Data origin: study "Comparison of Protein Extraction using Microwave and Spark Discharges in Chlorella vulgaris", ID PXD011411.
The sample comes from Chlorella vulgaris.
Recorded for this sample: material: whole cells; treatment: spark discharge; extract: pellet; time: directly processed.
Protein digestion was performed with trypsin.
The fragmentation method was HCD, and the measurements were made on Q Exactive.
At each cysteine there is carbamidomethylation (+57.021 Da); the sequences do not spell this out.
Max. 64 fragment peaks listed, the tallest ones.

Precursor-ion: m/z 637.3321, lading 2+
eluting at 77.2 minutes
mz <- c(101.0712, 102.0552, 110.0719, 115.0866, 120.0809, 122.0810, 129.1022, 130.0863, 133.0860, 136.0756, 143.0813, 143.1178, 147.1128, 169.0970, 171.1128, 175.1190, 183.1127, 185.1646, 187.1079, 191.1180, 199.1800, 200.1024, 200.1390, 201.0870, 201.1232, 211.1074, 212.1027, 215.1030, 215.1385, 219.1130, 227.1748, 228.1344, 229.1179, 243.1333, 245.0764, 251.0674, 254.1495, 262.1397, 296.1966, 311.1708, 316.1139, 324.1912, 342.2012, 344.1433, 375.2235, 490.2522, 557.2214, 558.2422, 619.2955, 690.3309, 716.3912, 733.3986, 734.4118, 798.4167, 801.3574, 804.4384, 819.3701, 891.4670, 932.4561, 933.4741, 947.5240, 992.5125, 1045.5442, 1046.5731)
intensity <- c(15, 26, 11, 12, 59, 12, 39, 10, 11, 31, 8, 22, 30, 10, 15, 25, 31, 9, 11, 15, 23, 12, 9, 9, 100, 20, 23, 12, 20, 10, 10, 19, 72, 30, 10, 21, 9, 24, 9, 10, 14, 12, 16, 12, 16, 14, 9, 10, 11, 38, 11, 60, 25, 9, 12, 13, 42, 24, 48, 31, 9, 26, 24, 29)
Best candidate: EVILEAEDIDK
Confidence in the match: very high, 99%
Modifications: none
Monoisotopic mass: 1272.6449 Da
Explained intensity: 42%
Cleavages seen: 9 of 10
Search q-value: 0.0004
Source protein: Chlorophyll a-b binding protein, chloroplastic (D9Q98_008852, A0A9D4TIS0)
Observed mass: 1272.650 Da
Ion assignments:
- a1, 102.06
- y1-H2O, 129.10
- y1-NH3, 130.09
- y1, 147.11
- a2, 201.12
- b2-H2O, 211.11
- b2, 229.12
- y2, 262.14
- AED internal, 316.11
- b3-H2O, 324.19
- b3, 342.20
- DID internal, 344.14
- y3, 375.22
- y4, 490.25
- y5, 619.30
- y6, 690.33
- y7-H2O, 801.36
- y7, 819.37
- y8, 932.46
- y9, 1045.54